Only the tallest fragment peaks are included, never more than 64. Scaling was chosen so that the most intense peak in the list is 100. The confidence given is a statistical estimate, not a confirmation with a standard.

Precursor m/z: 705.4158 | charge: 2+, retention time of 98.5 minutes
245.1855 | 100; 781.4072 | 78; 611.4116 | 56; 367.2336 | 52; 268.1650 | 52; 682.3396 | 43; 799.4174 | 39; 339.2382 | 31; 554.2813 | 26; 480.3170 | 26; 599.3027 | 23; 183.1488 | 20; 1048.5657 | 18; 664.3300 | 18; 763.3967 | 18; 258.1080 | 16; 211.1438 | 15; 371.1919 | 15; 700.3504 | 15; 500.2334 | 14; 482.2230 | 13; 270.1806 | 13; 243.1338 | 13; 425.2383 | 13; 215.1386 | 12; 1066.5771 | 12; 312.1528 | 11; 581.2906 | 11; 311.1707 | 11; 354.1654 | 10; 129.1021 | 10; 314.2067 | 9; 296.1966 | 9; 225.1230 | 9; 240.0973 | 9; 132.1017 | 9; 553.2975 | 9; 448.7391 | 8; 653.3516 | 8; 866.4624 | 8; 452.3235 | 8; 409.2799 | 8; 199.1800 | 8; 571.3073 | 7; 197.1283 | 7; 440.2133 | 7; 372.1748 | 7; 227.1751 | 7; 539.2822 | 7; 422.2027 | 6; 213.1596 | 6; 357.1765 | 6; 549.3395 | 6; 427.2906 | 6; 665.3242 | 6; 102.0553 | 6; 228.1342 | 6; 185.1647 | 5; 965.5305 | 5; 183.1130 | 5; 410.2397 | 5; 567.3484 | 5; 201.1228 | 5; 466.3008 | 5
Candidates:
  ELEQVTVPIGVLL (99%)
Molecular formula: C65H112N14O20; Calculated mass: 1408.8177 Da; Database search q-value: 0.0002; Precursor neutral mass: 1408.817 Da; Stretches of unproven order: E1-L2, P8-G10
Labelled peaks:
mz,ion
102.0553,a1
132.1017,y1
183.1130,int. VT-H2O
183.1488,int. PI-CO
185.1647,int. VL-CO
197.1283,int. VP
201.1228,int. VT
211.1438,int. PI
213.1596,int. VL
215.1386,a2
225.1230,b2-H2O
227.1751,y2-H2O
228.1342,int. QV
240.0973,int. EQ-H2O
243.1338,b2
245.1855,y2
258.1080,int. EQ
268.1650,int. PIG
270.1806,int. IGV
354.1654,b3-H2O
357.1765,int. EQV
367.2336,int. VPIG
371.1919,int. LEQ
372.1748,b3
480.3170,int. PIGVL
482.2230,b4-H2O
500.2334,b4
571.3073,a5
581.2906,b5-H2O
599.3027,b5
611.4116,y6
682.3396,b6-H2O
700.3504,b6
781.4072,b7-H2O
799.4174,b7
1048.5657,b10-H2O
1066.5771,b10

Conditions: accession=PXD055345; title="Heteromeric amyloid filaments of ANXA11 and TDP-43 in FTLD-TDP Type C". Sample source (organism): Homo sapiens. Sarkosyl-insoluble filaments were extracted from cortex of individuals with FTLD-TDP Type C and analysed by chymotryptic peptide mass spectrometry. The aim was to identify the proteins that make up the filaments, including ANXA11 together with TDP-43. Runs are STAGE-tip peptide fractions from two individuals. Proteolytic enzyme: chymotrypsin. For these measurements the instrument was Q Exactive Plus and fragmentation was done by HCD.